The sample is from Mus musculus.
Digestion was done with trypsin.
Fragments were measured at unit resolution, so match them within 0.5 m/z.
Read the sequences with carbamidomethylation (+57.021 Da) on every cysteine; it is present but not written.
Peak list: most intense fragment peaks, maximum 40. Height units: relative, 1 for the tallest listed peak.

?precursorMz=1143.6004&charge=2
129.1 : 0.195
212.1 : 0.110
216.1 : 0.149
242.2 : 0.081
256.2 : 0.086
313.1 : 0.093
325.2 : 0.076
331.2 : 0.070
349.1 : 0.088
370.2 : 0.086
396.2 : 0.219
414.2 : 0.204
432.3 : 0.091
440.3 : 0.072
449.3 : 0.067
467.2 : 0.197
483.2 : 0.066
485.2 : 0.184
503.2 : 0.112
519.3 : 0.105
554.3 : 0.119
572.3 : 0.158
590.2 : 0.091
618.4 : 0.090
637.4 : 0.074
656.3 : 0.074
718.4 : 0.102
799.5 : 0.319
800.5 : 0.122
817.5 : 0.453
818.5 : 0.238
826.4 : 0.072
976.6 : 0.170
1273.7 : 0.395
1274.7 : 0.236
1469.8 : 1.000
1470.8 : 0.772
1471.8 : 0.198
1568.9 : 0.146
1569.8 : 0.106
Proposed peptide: ASATTASKVPVPAETQEVAVSSR
Conf.: near certain
Other possibilities: none found
Formula: C96H164N28O36; Share of listed intensity explained: 73%; Bond coverage: 10 of 22; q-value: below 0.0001; Source protein: Nascent polypeptide-associated complex subunit alpha, muscle-specific form (Naca, P70670); Location: 1521-1543; Taxon: Mus musculus; Neutral mass: 2285.186 Da
Interpreted peaks:
129.1 : 0.195 [?]
212.1 : 0.110 [b3-H2O]
216.1 : 0.149 [?]
242.2 : 0.081 [?]
256.2 : 0.086 [?]
313.1 : 0.093 [b4-H2O]
325.2 : 0.076 [?]
331.2 : 0.070 [?]
349.1 : 0.088 [y3]
370.2 : 0.086 [?]
396.2 : 0.219 [?]
414.2 : 0.204 [b5-H2O]
432.3 : 0.091 [b5]
440.3 : 0.072 [?]
449.3 : 0.067 [?]
467.2 : 0.197 [?]
483.2 : 0.066 [?]
485.2 : 0.184 [b6-H2O]
503.2 : 0.112 [b6]
519.3 : 0.105 [y5]
554.3 : 0.119 [?]
572.3 : 0.158 [b7-H2O]
590.2 : 0.091 [b7]
618.4 : 0.090 [y6]
637.4 : 0.074 [y12²⁺]
656.3 : 0.074 [?]
718.4 : 0.102 [b8]
799.5 : 0.319 [b9-H2O]
800.5 : 0.122 [?]
817.5 : 0.453 [b9]
818.5 : 0.238 [b9 isotope]
826.4 : 0.072 [?]
976.6 : 0.170 [y9]
1273.7 : 0.395 [y12]
1274.7 : 0.236 [y12 isotope]
1469.8 : 1.000 [y14]
1470.8 : 0.772 [y14 isotope]
1471.8 : 0.198 [?]
1568.9 : 0.146 [y15]
1569.8 : 0.106 [y15 isotope]